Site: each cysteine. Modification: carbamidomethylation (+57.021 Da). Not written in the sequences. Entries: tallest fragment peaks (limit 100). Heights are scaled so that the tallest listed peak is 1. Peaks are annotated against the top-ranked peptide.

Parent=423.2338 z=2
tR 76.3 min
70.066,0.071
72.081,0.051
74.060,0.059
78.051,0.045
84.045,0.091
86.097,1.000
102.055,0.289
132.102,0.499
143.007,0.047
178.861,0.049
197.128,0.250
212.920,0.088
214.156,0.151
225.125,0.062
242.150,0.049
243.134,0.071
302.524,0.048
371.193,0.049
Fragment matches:
132.102  y1
242.150  b2
371.193  b3
243.134  y2-H2O
225.125  b2-NH3
214.156  a2
74.060  imm(T)
84.045  imm(E-H2O)
86.097  imm(L/I)
102.055  imm(E)
Top hit: QIEITEI
Conf.: 0.95
Could also be: -
Mods: none
Molecular formula: C37H64N8O14
Calculated mass: 844.4542 Da
Precursor error: -1.4 ppm
Share of listed intensity explained: 78%
Backbone bonds with an ion: 3 of 6
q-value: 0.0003
Order not shown by the fragments: Q1-I2, I4-E6

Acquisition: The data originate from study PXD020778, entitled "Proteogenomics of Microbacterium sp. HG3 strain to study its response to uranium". In terms of species, the sample is from Microbacterium sp. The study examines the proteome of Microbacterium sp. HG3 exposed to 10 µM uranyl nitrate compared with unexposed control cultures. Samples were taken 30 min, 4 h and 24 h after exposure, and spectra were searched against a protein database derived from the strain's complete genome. Digested with trypsin. Which instrument? Q Exactive HF.